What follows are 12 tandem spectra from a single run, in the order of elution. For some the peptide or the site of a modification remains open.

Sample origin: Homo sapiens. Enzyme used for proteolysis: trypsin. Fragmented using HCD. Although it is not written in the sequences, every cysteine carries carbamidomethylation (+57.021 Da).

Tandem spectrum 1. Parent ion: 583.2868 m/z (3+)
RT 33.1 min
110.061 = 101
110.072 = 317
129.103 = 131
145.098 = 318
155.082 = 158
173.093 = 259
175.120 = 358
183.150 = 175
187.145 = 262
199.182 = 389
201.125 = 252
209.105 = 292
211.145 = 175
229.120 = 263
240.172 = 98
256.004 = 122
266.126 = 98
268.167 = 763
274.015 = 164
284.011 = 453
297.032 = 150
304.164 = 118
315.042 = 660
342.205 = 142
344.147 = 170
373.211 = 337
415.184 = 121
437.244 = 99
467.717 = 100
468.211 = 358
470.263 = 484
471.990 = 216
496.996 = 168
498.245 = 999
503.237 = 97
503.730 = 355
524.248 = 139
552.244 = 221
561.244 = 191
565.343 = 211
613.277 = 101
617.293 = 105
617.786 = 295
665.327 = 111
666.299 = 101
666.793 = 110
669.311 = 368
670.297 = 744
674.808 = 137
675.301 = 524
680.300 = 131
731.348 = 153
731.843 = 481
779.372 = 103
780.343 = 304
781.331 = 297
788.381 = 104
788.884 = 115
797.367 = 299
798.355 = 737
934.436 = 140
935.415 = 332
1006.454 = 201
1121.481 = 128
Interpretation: ATIIDLDAHQGN[Deamidated]GHER
Match probability: 0.99
Mods: deamidation on N12
Cleavages seen: 13 of 15
Ion assignments:
  110.072 Imm-H
  145.098 a2+
  155.082 b2-H2O+
  173.093 b2+
  175.120 y1+
  201.125 internal-ID-CO
  209.105 internal-AH
  229.120 internal-ID
  266.126 internal-HQ
  268.167 b3-H2O+
  304.164 y2+
  342.205 internal-IID
  344.147 internal-DLD
  415.184 internal-DLDA
  468.211 y8++
  498.245 y4+
  503.730 y9++
  552.244 y10-H2O++
  561.244 y10++
  613.277 y5+
  617.293 b12-NH3++
  617.786 y11++
  666.299 y12-H2O++
  666.793 y12-NH3++
  670.297 y6+
  675.301 y12++
  731.843 y13++
  779.372 y14-H2O++
  780.343 y7-H2O+
  781.331 y7-NH3+
  788.381 y14++
  788.884 y14++ isotope
  798.355 y7+
  935.415 y8+
  1006.454 y9+
  1121.481 y10+

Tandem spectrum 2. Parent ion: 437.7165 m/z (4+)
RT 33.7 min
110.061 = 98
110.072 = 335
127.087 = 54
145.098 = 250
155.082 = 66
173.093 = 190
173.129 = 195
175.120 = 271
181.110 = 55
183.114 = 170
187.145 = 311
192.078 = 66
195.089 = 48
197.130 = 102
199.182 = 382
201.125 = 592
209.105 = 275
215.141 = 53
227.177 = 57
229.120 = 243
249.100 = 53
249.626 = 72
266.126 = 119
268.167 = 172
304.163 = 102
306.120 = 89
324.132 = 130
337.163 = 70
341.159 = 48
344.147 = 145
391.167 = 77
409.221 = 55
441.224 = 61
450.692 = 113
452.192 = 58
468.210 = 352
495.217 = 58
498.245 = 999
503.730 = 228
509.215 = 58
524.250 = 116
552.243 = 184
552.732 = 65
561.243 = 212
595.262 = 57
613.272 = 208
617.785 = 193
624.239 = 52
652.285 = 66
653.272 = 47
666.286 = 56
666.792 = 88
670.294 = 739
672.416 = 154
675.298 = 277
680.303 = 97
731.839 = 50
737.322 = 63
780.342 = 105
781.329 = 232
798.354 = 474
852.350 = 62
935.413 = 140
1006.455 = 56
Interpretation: ATIIDLDAHQGN[Deamidated]GHER
Match probability: 0.99
Mods: deamidation on N12
Cleavages seen: 14 of 15
Ion assignments:
  110.072 Imm-H
  145.098 a2+
  155.082 b2-H2O+
  173.093 b2+
  175.120 y1+
  181.110 internal-AH-CO
  187.145 internal-TI-CO
  195.089 internal-GH
  197.130 internal-TI-H2O
  199.182 internal-II-CO
  201.125 internal-ID-CO
  209.105 internal-AH
  215.141 internal-TI
  227.177 internal-II
  229.120 internal-ID
  249.626 y4++
  266.126 internal-HQ
  268.167 b3-H2O+
  304.163 y2+
  324.132 internal-DAH
  337.163 internal-AHQ
  344.147 internal-DLD
  391.167 y7-NH3++
  441.224 y3+
  452.192 internal-DAHQ
  468.210 y8++
  495.217 y9-NH3++
  498.245 y4+
  503.730 y9++
  552.243 y10-H2O++
  552.732 y10-NH3++
  561.243 y10++
  595.262 y5-H2O+
  613.272 y5+
  617.785 y11++
  652.285 y6-H2O+
  653.272 y6-NH3+
  666.792 y12-NH3++
  670.294 y6+
  675.298 y12++
  731.839 y13++
  780.342 y7-H2O+
  781.329 y7-NH3+
  798.354 y7+
  935.413 y8+
  1006.455 y9+

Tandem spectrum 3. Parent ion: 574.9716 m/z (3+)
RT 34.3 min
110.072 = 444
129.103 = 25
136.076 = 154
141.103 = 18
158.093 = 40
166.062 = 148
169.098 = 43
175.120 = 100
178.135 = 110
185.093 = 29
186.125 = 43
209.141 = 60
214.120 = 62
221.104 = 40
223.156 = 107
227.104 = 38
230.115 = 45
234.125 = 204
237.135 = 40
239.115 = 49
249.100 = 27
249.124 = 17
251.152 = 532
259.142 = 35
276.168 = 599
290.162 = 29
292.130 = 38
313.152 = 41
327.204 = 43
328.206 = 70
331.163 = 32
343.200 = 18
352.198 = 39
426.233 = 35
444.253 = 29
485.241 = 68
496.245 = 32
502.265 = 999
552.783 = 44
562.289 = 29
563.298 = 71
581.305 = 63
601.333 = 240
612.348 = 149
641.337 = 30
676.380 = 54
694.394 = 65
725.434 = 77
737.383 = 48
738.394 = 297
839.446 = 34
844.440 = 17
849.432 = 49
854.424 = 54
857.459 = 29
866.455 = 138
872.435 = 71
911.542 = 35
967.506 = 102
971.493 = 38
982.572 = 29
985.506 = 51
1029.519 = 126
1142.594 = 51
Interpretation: LHTTQLYQHVPETR
Match probability: 0.99
Mods: none
Cleavages seen: 10 of 13
Ion assignments:
  110.072 Imm-H
  136.076 Imm-Y
  158.093 y1-NH3+
  175.120 y1+
  209.141 internal-HV-CO
  221.104 internal-HT-H2O
  223.156 a2+
  227.104 internal-PE
  230.115 internal-TQ
  237.135 internal-HV
  239.115 internal-HT
  251.152 b2+
  259.142 y2-NH3+
  276.168 y2+
  292.130 internal-YQ
  313.152 internal-TTQ-H2O
  331.163 internal-TTQ
  343.200 internal-TQL
  352.198 b3+
  485.241 y4-NH3+
  502.265 y4+
  552.783 b9-H2O++
  563.298 b5-H2O+
  581.305 b5+
  601.333 y5+
  676.380 b6-H2O+
  694.394 b6+
  738.394 y6+
  839.446 b7-H2O+
  849.432 y7-NH3+
  857.459 b7+
  866.455 y7+
  967.506 b8-H2O+
  985.506 b8+
  1029.519 y8+
  1142.594 y9+

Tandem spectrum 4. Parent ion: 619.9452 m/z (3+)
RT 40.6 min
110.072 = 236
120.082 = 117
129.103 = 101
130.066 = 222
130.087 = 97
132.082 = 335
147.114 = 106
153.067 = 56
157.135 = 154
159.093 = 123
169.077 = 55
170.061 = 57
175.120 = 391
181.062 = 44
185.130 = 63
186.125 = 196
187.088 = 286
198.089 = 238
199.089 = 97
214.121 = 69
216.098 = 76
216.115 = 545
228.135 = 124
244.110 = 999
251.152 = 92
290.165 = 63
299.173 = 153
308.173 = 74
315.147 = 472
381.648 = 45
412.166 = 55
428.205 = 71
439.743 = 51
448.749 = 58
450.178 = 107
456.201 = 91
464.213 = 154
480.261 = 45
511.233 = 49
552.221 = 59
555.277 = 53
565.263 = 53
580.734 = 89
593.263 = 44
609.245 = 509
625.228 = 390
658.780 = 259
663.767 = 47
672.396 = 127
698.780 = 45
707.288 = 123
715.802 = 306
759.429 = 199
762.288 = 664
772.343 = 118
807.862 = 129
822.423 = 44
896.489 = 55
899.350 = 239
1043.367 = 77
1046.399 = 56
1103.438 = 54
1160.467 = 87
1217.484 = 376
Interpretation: GWAINVGGGFHHCSSDR[Deamidated]
Match probability: 0.99
Mods: citrullination on R17
Cleavages seen: 10 of 16
Ion assignments:
  110.072 Imm-H
  120.082 Imm-F
  157.135 internal-AI-CO
  159.093 Imm-W
  185.130 internal-AI
  186.125 internal-NV-CO
  214.121 internal-NV
  216.115 a2+
  228.135 internal-IN
  244.110 b2+
  299.173 internal-AIN
  315.147 b3+
  381.648 y6++
  450.178 y7++
  552.221 y9++
  580.734 y10++
  609.245 y11++
  625.228 y5+
  658.780 y12++
  707.288 y13-NH3++
  715.802 y13++
  762.288 y6+
  772.343 y14++
  807.862 y15++
  899.350 y7+
  1103.438 y9+
  1160.467 y10+
  1217.484 y11+

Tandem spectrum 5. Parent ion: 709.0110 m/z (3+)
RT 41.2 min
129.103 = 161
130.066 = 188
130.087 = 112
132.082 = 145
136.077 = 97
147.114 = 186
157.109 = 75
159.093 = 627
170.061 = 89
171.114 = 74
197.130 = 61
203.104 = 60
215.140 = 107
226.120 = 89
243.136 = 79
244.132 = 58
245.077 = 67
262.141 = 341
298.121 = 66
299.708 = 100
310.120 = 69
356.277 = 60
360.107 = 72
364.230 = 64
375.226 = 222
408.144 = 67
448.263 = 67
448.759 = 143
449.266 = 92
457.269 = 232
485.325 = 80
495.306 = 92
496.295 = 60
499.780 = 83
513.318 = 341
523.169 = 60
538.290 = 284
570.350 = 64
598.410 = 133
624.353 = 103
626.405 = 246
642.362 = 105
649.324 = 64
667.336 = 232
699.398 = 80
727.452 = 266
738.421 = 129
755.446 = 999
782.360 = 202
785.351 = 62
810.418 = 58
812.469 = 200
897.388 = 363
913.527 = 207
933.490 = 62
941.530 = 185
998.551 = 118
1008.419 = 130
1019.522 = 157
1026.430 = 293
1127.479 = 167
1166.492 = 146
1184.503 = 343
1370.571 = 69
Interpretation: RKVELEWGTEDDEYLDK
Match probability: 0.99
Mods: none
Cleavages seen: 13 of 16
Ion assignments:
  129.103 y1-H2O+
  130.087 y1-NH3+
  136.077 Imm-Y
  147.114 y1+
  159.093 Imm-W
  215.140 internal-EL-CO
  243.136 internal-EL
  244.132 y2-H2O+
  245.077 internal-ED
  262.141 y2+
  356.277 a3+
  360.107 internal-EDD
  375.226 y3+
  408.144 internal-DEY
  485.325 a4+
  495.306 b4-H2O+
  496.295 b4-NH3+
  499.780 b8++
  513.318 b4+
  523.169 internal-DDEY
  538.290 y4+
  598.410 a5+
  626.405 b5+
  649.324 y5-H2O+
  667.336 y5+
  727.452 a6+
  738.421 b6-NH3+
  755.446 b6+
  782.360 y6+
  897.388 y7+
  913.527 a7+
  941.530 b7+
  998.551 b8+
  1008.419 y8-H2O+
  1026.430 y8+
  1127.479 y9+
  1166.492 y10-H2O+
  1184.503 y10+
  1370.571 y11+

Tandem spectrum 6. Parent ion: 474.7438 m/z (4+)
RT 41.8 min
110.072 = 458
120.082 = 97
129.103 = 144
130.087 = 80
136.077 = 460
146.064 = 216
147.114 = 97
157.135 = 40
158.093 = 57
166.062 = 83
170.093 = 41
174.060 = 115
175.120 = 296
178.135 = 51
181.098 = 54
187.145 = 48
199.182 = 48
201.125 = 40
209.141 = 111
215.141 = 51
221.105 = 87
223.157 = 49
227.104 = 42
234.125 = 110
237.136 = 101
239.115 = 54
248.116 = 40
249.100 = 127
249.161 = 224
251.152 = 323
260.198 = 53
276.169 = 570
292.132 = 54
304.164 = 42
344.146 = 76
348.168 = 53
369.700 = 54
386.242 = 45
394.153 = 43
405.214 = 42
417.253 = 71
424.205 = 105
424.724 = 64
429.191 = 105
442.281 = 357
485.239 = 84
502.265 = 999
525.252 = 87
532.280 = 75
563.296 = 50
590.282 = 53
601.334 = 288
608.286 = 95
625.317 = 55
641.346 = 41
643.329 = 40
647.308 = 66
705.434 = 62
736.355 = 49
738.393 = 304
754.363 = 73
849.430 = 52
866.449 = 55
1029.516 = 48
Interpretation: [Acetyl]-MLHTTQLYQHVPETR
Match probability: 0.99
Mods: acetylation on the N-terminus
Cleavages seen: 12 of 14
Ion assignments:
  110.072 Imm-H
  136.077 Imm-Y
  146.064 a1+
  158.093 y1-NH3+
  174.060 b1+
  175.120 y1+
  209.141 internal-HV-CO
  221.105 internal-HT-H2O
  223.157 internal-LH-CO
  227.104 internal-PE
  237.136 internal-HV
  239.115 internal-HT
  251.152 internal-LH
  276.169 y2+
  292.132 internal-YQ
  369.700 y6++
  405.214 y3+
  424.205 b3+
  424.724 y7-H2O++
  429.191 internal-YQH
  485.239 y4-NH3+
  502.265 y4+
  525.252 b4+
  563.296 y9-NH3++
  601.334 y5+
  608.286 b5-H2O+
  736.355 b6-H2O+
  738.393 y6+
  754.363 b6+
  849.430 b7-H2O+
  866.449 y7+
  1029.516 y8+

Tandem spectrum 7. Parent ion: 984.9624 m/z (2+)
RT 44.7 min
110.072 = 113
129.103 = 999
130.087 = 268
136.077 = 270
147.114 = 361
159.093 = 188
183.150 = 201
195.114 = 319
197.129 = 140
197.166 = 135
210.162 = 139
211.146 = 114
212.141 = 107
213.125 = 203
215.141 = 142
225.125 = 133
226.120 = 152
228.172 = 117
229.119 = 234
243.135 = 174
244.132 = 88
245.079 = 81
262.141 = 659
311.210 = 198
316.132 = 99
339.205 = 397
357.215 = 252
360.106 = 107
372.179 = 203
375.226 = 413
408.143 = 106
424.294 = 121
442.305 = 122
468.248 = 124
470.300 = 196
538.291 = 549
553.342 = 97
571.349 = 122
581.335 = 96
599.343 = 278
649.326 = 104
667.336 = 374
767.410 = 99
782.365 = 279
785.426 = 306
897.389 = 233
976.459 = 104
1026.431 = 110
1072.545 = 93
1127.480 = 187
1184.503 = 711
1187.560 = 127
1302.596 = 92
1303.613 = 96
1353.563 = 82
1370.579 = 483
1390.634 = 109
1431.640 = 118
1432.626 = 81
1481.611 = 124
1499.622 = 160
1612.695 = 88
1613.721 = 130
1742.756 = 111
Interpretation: KVELEWGTEDDEYLDK
Match probability: 0.99
Mods: none
Cleavages seen: 14 of 15
Ion assignments:
  129.103 y1-H2O+
  130.087 y1-NH3+
  136.077 Imm-Y
  147.114 y1+
  159.093 Imm-W
  210.162 b2-H2O+
  211.146 b2-NH3+
  215.141 internal-EL-CO
  225.125 internal-EL-H2O
  228.172 b2+
  229.119 internal-VE
  243.135 internal-EL
  244.132 y2-H2O+
  245.079 internal-ED
  262.141 y2+
  316.132 internal-EW
  339.205 b3-H2O+
  357.215 b3+
  360.106 internal-EDD
  372.179 internal-ELE
  375.226 y3+
  408.143 internal-DEY
  442.305 a4+
  470.300 b4+
  538.291 y4+
  571.349 a5+
  581.335 b5-H2O+
  599.343 b5+
  649.326 y5-H2O+
  667.336 y5+
  767.410 b6-H2O+
  782.365 y6+
  785.426 b6+
  897.389 y7+
  976.459 parent-NH3++
  1026.431 y8+
  1072.545 b9+
  1127.480 y9+
  1184.503 y10+
  1187.560 b10+
  1302.596 b11+
  1353.563 y11-NH3+
  1370.579 y11+
  1431.640 b12+
  1481.611 y12-H2O+
  1499.622 y12+
  1612.695 y13+

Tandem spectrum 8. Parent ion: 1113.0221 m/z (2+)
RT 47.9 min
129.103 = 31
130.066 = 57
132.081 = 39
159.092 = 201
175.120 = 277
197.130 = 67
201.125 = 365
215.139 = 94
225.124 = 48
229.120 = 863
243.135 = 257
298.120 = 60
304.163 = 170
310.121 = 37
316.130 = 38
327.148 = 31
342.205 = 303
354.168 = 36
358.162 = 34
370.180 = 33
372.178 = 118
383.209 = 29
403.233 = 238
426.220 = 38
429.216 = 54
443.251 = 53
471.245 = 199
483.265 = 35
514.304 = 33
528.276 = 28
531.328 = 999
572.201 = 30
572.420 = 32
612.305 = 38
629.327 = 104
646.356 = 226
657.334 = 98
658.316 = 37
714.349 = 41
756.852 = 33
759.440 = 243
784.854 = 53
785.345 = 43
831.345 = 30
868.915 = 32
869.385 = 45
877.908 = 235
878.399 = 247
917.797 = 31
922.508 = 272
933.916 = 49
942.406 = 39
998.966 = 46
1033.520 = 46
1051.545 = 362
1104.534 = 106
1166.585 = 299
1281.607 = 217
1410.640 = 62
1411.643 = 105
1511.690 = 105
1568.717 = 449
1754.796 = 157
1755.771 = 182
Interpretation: VELEWGTEDDEYLDKVER
Match probability: 0.99
Mods: none
Cleavages seen: 16 of 17
Ion assignments:
  159.092 Imm-W
  175.120 y1+
  201.125 a2+
  215.139 internal-EL-CO
  225.124 internal-EL-H2O
  229.120 b2+
  243.135 internal-EL
  298.120 internal-EW-H2O
  304.163 y2+
  316.130 internal-EW
  342.205 b3+
  354.168 internal-ELE-H2O
  372.178 internal-ELE
  403.233 y3+
  429.216 internal-LEW
  443.251 a4+
  471.245 b4+
  514.304 y4-NH3+
  531.328 y4+
  629.327 y5-NH3+
  646.356 y5+
  657.334 b5+
  714.349 b6+
  759.440 y6+
  784.854 y13++
  869.385 y14-NH3++
  877.908 y14++
  922.508 y7+
  933.916 y15-NH3++
  998.966 y16++
  1033.520 y8-H2O+
  1051.545 y8+
  1166.585 y9+
  1281.607 y10+
  1410.640 y11+
  1411.643 y11+ isotope
  1511.690 y12+
  1568.717 y13+
  1754.796 y14+

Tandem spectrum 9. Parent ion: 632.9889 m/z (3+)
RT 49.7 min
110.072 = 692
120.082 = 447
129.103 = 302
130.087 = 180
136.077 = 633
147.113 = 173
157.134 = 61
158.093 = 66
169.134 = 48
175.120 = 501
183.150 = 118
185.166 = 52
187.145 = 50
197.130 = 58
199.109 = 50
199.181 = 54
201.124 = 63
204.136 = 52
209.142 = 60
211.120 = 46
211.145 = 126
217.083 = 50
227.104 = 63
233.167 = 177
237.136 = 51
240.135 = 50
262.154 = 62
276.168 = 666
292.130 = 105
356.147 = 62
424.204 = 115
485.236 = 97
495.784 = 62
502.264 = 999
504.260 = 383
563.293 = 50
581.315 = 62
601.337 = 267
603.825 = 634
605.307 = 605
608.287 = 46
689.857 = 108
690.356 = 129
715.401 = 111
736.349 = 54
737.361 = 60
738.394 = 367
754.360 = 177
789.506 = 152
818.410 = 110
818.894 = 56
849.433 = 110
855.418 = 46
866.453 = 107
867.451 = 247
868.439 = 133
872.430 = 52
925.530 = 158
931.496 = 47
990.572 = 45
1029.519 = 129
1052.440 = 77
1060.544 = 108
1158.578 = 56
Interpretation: [Carbamyl]-MLHTTQLYQHVPETR
Match probability: 0.99
Mods: carbamylation on the N-terminus
Cleavages seen: 7 of 14
Ion assignments:
  110.072 Imm-H
  136.077 Imm-Y
  158.093 y1-NH3+
  169.134 internal-VP-CO
  175.120 y1+
  197.130 internal-VP
  199.109 internal-PE-CO
  209.142 internal-HV-CO
  227.104 internal-PE
  237.136 internal-HV
  276.168 y2+
  292.130 internal-YQ
  485.236 y4-NH3+
  502.264 y4+
  563.293 y9-NH3++
  601.337 y5+
  738.394 y6+
  849.433 y7-NH3+
  866.453 y7+
  868.439 b7+
  1029.519 y8+

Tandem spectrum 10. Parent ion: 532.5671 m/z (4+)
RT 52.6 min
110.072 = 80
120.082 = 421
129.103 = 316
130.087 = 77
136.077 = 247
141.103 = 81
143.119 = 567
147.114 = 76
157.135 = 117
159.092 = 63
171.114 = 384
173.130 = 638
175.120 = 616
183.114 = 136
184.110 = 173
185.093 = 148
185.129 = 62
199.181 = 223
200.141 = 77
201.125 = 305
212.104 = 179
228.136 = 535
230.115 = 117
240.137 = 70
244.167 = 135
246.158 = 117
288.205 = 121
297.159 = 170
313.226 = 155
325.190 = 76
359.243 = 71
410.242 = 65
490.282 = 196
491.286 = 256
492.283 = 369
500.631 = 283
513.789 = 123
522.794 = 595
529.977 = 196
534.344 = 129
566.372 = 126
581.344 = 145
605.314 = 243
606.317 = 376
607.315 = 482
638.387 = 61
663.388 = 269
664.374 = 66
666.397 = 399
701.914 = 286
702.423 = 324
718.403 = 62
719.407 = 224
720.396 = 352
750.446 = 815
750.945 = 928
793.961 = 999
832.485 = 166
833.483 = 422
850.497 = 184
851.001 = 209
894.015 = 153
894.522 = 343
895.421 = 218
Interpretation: LGGLSISPAGIVKRDELVFR
Match probability: 0.99
Mods: none
Cleavages seen: 12 of 19
Ion assignments:
  120.082 Imm-F
  143.119 a2+
  171.114 b2+
  173.130 internal-LS-CO
  175.120 y1+
  183.114 internal-LS-H2O
  185.093 internal-SP
  200.141 a3+
  201.125 internal-LS
  228.136 b3+
  410.242 b5-H2O+
  500.631 y13+++
  534.344 y4+
  566.372 internal-PAGIVK
  581.344 y9++
  663.388 y5+
  666.397 y11++
  701.914 y12++
  750.446 y13++
  750.945 y13++ isotope
  793.961 y14++
  850.497 y15++
  851.001 y15++ isotope
  894.015 y16++
  894.522 b18-H2O++

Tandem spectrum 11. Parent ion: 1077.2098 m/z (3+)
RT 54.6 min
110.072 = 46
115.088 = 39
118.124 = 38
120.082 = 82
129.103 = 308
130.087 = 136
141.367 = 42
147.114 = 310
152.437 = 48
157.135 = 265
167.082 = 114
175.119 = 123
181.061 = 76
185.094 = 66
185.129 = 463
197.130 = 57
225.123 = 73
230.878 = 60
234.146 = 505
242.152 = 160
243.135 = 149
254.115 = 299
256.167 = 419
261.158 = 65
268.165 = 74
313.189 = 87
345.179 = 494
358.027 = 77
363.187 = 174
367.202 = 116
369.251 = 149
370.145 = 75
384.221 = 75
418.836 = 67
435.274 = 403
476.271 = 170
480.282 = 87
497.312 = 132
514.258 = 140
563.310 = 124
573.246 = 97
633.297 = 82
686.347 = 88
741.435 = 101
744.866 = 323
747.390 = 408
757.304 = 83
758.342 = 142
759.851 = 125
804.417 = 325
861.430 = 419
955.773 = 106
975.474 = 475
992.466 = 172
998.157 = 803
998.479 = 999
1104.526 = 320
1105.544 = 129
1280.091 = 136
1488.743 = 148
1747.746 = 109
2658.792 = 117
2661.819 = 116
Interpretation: LAALQLMQQNASQLETPSSLENGGPSSLESK via the M+1 peak
Match probability: 0.55
Could also be: LAALQLMQQN[Deamidated]ASQLETPSSLENGGPSSLESK (confidence 0.10); LAALQLMQQNASQ[Deamidated]LETPSSLENGGPSSLESK (confidence 0.10); LAALQLMQ[Deamidated]QNASQLETPSSLENGGPSSLESK (confidence 0.10)
Ion assignments, assuming the first:
  129.103 y1-H2O+
  130.087 y1-NH3+
  147.114 y1+
  157.135 a2+
  167.082 internal-PS-H2O
  185.094 internal-PS
  185.129 b2+
  225.123 internal-LE-H2O
  234.146 y2+
  242.152 internal-LQ
  243.135 internal-LE
  256.167 b3+
  313.189 internal-ALQ
  345.179 y3-H2O+
  363.187 y3+
  369.251 b4+
  476.271 y4+
  480.282 b5-NH3+
  497.312 b5+
  563.310 y5+
  741.435 b7+
  744.866 y15++
  747.390 y7+
  804.417 y8+
  861.430 y9+
  975.474 y10+
  1104.526 y11+
  1488.743 y15+

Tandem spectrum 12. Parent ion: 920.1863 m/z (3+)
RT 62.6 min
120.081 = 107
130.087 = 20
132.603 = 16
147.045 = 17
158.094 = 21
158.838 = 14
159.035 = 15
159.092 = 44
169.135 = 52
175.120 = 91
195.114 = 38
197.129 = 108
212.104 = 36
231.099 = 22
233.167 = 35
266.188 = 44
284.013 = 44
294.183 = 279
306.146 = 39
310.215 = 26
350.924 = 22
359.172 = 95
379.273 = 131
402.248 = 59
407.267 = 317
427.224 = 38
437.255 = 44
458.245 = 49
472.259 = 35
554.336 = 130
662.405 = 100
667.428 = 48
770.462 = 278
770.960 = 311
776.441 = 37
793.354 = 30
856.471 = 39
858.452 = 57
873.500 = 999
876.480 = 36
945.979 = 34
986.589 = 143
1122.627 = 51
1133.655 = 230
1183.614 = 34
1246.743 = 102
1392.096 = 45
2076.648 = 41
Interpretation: WSFAVATITEIPPVIFLPNFLVQR
Match probability: 0.90
Mods: none
Cleavages seen: 10 of 23
Ion assignments:
  120.081 Imm-F
  158.094 y1-NH3+
  159.092 Imm-W
  169.135 internal-PV-CO
  175.120 y1+
  195.114 internal-PP
  197.129 internal-PV
  212.104 internal-PN
  231.099 internal-TE
  294.183 internal-PPV
  306.146 internal-SFA
  310.215 internal-PVI
  359.172 internal-PNF
  402.248 y3+
  407.267 internal-IPPV
  437.255 y7++
  472.259 internal-FLPN
  554.336 internal-PPVIF
  662.405 y5+
  770.462 y13++
  770.960 y13++ isotope
  776.441 y6+
  856.471 y7-NH3+
  858.452 b8-H2O+
  873.500 y7+
  876.480 b8+
  986.589 y8+
  1133.655 y9+
  1246.743 y10+